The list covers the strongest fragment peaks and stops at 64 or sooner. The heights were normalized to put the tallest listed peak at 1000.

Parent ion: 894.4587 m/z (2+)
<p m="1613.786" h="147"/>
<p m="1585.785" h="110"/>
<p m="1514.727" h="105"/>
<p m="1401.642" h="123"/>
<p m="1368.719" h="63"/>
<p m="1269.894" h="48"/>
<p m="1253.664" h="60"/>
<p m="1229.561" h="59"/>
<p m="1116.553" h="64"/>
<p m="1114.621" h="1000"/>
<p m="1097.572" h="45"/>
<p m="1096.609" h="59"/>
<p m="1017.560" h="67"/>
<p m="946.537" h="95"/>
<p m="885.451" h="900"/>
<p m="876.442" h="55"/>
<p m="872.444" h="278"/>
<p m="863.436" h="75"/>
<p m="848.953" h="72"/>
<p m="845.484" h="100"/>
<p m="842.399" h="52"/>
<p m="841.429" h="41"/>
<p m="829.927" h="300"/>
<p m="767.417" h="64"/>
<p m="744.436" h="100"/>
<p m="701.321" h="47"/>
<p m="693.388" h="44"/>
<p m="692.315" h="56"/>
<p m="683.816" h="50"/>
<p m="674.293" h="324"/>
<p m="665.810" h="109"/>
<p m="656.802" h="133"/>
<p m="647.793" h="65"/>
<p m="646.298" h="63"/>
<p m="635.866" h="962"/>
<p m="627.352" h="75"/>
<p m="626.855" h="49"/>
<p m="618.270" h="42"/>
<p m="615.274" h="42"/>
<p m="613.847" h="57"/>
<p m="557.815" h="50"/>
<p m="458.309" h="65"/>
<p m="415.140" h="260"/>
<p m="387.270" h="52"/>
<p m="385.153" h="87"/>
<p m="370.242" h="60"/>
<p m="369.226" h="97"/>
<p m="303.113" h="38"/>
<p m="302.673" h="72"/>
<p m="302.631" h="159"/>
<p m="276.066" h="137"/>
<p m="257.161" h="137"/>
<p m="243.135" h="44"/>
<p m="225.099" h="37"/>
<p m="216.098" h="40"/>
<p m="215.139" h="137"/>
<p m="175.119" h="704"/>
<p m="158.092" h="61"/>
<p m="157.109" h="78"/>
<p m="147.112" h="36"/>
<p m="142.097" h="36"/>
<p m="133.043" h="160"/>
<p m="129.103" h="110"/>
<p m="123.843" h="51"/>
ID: EIC(cam)DRPATTANTALVR
Probability: 0.99
Modifications: carbamidomethylation on C3
Formula: C73H126N24O26S
Share of listed intensity explained: 77%
Backbone bonds with an ion: 14 of 15
Precursor neutral mass: 1786.903 Da
Fragment assignments:
| m/z | ion |
|---|---|
| 175.12 | y1 |
| 387.27 | y3 |
| 458.31 | y4 |
| 744.44 | y7 |
| 845.48 | y8 |
| 946.54 | y9 |
| 1017.56 | y10 |
| 1114.62 | y11 |
| 557.82 | y11++ |
| 635.87 | y12++ |
| 693.39 | y13++ |
| 829.93 | y15++ |
| 243.14 | b2 |
| 674.29 | b5 |
| 1229.56 | b11 |
| 615.27 | b11++ |
| 665.81 | b12++ |
| 1401.64 | b13 |
| 701.32 | b13++ |
| 1514.73 | b14 |
| 1613.79 | b15 |
| 157.11 | y1-H2O |
| 158.09 | y1-NH3 |
| 257.16 | y2-NH3 |
| 370.24 | y3-NH3 |
| 1096.61 | y11-H2O |
| 626.86 | y12-H2O++ |
| 627.35 | y12-NH3++ |
| 1368.72 | y13-NH3 |
| 385.15 | b3-H2O |
| 656.80 | b12-H2O++ |
| 692.32 | b13-H2O++ |
| 215.14 | a2 |
| 646.30 | a5 |
| 885.45 | p-H2O++ |
| 216.10 | int NT |
| 276.07 | int C(cam)D |
| 133.04 | C(cam) immonium |

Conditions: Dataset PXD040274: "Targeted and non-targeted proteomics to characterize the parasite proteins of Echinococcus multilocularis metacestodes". Species sampled: Echinococcus multilocularis. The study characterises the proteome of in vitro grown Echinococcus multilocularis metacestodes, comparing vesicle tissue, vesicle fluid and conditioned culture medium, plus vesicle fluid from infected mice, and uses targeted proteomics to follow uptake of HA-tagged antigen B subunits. The sample: material: metacestode vesicle tissue; method: nanoLC C18, Q Exactive, data-dependent label-free. The digest was prepared with trypsin. Precursor fragmentation: HCD.